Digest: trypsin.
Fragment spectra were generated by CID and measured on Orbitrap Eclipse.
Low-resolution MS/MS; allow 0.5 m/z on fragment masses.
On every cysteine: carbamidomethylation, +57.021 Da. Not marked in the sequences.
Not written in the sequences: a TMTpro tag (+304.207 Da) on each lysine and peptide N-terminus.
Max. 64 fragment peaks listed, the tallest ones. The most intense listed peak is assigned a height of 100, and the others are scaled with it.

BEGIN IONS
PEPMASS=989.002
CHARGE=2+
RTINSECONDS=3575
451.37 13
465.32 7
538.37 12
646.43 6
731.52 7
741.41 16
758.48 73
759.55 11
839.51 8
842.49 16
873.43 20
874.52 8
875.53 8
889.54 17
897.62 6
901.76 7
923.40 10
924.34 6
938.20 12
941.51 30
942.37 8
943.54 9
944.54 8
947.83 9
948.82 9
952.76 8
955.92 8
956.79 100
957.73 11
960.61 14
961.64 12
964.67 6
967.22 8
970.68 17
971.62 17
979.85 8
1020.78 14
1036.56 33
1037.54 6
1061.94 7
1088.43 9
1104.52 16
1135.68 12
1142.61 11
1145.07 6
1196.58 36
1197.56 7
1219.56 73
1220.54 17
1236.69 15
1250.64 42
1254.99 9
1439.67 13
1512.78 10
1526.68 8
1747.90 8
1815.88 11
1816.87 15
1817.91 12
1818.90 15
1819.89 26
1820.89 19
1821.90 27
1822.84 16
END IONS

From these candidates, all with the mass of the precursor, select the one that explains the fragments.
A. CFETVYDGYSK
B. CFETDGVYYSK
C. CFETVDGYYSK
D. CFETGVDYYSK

Choice A, CFETVYDGYSK.

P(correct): 0.99
Ion assignments:
451.37: y1
465.32: b1
538.37: y2
741.41: b3
758.48: y4
759.55: y4 iso1
842.49: b4
873.43: y5
874.52: y5 iso1
923.40: b5-H2O
924.34: b5-H2O iso1
941.51: b5
942.37: b5 iso1
979.85: p-H2O++
1036.56: y6
1037.54: y6 iso1
1104.52: b6
1135.68: y7
1219.56: b7
1220.54: b7 iso1
1236.69: y8
1439.67: b9
1512.78: y10
1526.68: b10